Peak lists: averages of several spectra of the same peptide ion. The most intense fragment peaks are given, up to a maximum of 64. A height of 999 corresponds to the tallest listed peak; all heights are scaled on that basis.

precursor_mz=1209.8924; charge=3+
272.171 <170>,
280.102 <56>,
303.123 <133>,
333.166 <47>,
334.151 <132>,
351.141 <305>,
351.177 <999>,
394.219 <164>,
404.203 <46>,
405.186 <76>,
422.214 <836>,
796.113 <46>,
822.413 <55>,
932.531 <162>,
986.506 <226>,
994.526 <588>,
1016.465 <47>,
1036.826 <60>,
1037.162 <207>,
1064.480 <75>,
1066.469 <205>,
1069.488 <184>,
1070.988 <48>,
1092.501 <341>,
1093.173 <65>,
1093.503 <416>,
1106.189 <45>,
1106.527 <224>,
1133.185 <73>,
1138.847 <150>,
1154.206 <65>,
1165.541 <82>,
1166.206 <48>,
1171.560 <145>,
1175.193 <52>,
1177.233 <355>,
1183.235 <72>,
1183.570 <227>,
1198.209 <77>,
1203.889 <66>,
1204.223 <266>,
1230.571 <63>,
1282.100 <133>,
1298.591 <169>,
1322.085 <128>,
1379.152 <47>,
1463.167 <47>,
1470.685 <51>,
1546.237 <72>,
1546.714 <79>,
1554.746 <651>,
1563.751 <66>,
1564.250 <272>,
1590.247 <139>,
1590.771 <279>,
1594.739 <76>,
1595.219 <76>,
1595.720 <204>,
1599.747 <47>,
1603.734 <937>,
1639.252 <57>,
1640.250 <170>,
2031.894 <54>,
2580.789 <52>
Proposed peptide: VNHAPANAQEHEAARPSPQHQY(+79.97)QPPYASAQPR, 15%; else VNHAPANAQEHEAARPSPQHQYQPPYAS(+79.97)AQPR, 15%; else VNHAPANAQEHEAARPS(+79.97)PQHQYQPPYASAQPR, 15%; else VNHAPANAQEHEAARPSPQHQYQPPY(+79.97)ASAQPR, 10%; else none of these, 45%
Assignments (first sequence):
y2: 272.17
b3-H2O: 333.17
b3-NH3: 334.15
b3: 351.18
a4: 394.22
b4-H2O: 404.20
b4-NH3: 405.19
b4: 422.21
y9: 986.51
y17 2+: 1016.47
y29 3+: 1093.17
y30 3+: 1138.85
y20 2+: 1165.54
p-H3PO4 3+: 1177.23
p-H2O 3+: 1203.89
p-NH3 3+: 1204.22
b12: 1298.59
y28-H2O 2+: 1594.74
y28-NH3 2+: 1595.22
y28-NH3 2+ M+1: 1595.72
y28 2+: 1603.73
y29 2+: 1639.25
y17: 2031.89

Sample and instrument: Source species: Escherichia coli. Fragment ions were generated by HCD.